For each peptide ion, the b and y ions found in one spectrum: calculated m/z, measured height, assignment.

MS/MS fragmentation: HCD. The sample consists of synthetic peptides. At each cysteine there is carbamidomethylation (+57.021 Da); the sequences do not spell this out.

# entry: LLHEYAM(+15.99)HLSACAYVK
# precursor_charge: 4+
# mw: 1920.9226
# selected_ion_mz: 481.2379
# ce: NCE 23
mz & Int. & assignment \\
874.4128 & 2 & b7 \\
838.8816 & 3 & b14 2+ \\
798.3815 & 20 & y7 \\
779.8550 & 7 & y13 2+ \\
757.3500 & 24 & b13 2+ \\
721.8314 & 46 & b12 2+ \\
715.3338 & 3 & y12 2+ \\
711.3494 & 9 & y6 \\
641.8161 & 65 & b11 2+ \\
640.3123 & 23 & y5 \\
633.8021 & 14 & y11 2+ \\
603.6201 & 100 & y15 3+ \\
598.2836 & 13 & y10 2+ \\
565.9254 & 22 & y14 3+ \\
562.7815 & 16 & b9 2+ \\
524.7659 & 2 & y9 2+ \\
506.2395 & 25 & b8 2+ \\
480.2816 & 97 & y4 \\
456.2364 & 6 & y8 2+ \\
428.2131 & 2 & b11 3+ \\
409.2445 & 61 & y3 \\
375.5234 & 10 & b9 3+ \\
364.2343 & 6 & b3 \\
356.1783 & 3 & y6 2+ \\
320.6598 & 17 & y5 2+ \\
246.1812 & 20 & y2 \\
240.6445 & 6 & y4 2+ \\
227.1754 & 2 & b2 \\
205.1259 & 11 & y3 2+ \\
147.1128 & 17 & y1 \\
//

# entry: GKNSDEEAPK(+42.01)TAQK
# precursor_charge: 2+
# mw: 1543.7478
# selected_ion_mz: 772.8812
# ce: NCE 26
mz & Int. & assignment \\
1398.6495 & 8 & b13 \\
1359.6387 & 34 & y12 \\
1270.5909 & 11 & b12 \\
1245.5957 & 28 & y11 \\
1199.5538 & 8 & b11 \\
1158.5637 & 18 & y10 \\
1098.5062 & 14 & b10 \\
1043.5367 & 34 & y9 \\
914.4942 & 25 & y8 \\
831.3479 & 52 & b8 \\
785.4516 & 46 & y7 \\
760.3108 & 21 & b7 \\
744.3704 & 7 & y13 2+ \\
714.4145 & 100 & y6 \\
699.8284 & 4 & b13 2+ \\
680.3230 & 7 & y12 2+ \\
635.7991 & 3 & b12 2+ \\
631.2682 & 10 & b6 \\
617.3617 & 3 & y5 \\
600.2806 & 3 & b11 2+ \\
502.2256 & 32 & b5 \\
447.2562 & 20 & y4 \\
387.1987 & 8 & b4 \\
346.2085 & 14 & y3 \\
300.1666 & 10 & b3 \\
275.1714 & 10 & y2 \\
186.1237 & 30 & b2 \\
147.1128 & 9 & y1 \\
//

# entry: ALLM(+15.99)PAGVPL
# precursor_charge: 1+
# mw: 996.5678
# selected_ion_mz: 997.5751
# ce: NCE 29
mz & Int. & assignment \\
866.4804 & 1 & b9 \\
769.4277 & 100 & b8 \\
700.3698 & 4 & y7 \\
670.3593 & 22 & b7 \\
613.3378 & 10 & b6 \\
553.3344 & 46 & y6 \\
542.3007 & 5 & b5 \\
445.2479 & 57 & b4 \\
298.2125 & 33 & b3 \\
229.1547 & 17 & y2 \\
185.1284 & 4 & b2 \\
//

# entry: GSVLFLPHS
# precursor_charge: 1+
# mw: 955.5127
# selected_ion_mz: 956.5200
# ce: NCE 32
mz & Int. & assignment \\
713.3981 & 3 & y6 \\
600.3140 & 3 & y5 \\
504.2816 & 14 & b5 \\
453.2456 & 10 & y4 \\
357.2133 & 16 & b4 \\
340.1616 & 100 & y3 \\
244.1292 & 6 & b3 \\
243.1088 & 25 & y2 \\
//

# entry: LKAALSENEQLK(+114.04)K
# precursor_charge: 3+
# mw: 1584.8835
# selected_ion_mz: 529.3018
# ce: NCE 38
mz & Int. & assignment \\
1089.5535 & 32 & y8 \\
873.4789 & 25 & y6 \\
827.4622 & 16 & b8 \\
759.4359 & 40 & y5 \\
713.4192 & 17 & b7 \\
630.3933 & 25 & y4 \\
584.3766 & 21 & b6 \\
502.3347 & 66 & y3 \\
497.3446 & 28 & b5 \\
389.2507 & 100 & y2 \\
384.2605 & 33 & b4 \\
313.2234 & 17 & b3 \\
242.1863 & 45 & b2 \\
147.1128 & 50 & y1 \\
//

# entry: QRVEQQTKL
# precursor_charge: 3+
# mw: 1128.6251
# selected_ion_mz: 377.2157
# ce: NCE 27
mz & Int. & assignment \\
870.4428 & 5 & b7 \\
769.3951 & 4 & b6 \\
746.4043 & 3 & y6 \\
641.3365 & 29 & b5 \\
617.3617 & 7 & y5 \\
513.2780 & 100 & b4 \\
501.2906 & 10 & y8 2+ \\
499.7725 & 12 & b8 2+ \\
489.3031 & 22 & y4 \\
435.7250 & 2 & b7 2+ \\
384.2354 & 15 & b3 \\
361.2445 & 53 & y3 \\
321.1719 & 10 & b5 2+ \\
285.1670 & 23 & b2 \\
260.1969 & 48 & y2 \\
257.1426 & 7 & b4 2+ \\
245.1552 & 1 & y4 2+ \\
192.6213 & 2 & b3 2+ \\
143.0871 & 4 & b2 2+ \\
132.1019 & 29 & y1 \\
//

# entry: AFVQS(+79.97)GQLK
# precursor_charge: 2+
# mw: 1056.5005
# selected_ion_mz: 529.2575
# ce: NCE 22
mz & Int. & assignment \\
911.4023 & 6 & b8 \\
839.4023 & 100 & y7 \\
798.3182 & 3 & b7 \\
740.3339 & 41 & y6 \\
612.2753 & 26 & y5 \\
493.7390 & 34 & y8 2+ \\
446.2398 & 4 & b4 \\
445.2769 & 8 & y4 \\
420.2048 & 73 & y7 2+ \\
370.6706 & 5 & y6 2+ \\
318.1812 & 31 & b3 \\
260.1969 & 8 & y2 \\
219.1128 & 91 & b2 \\
147.1128 & 16 & y1 \\
//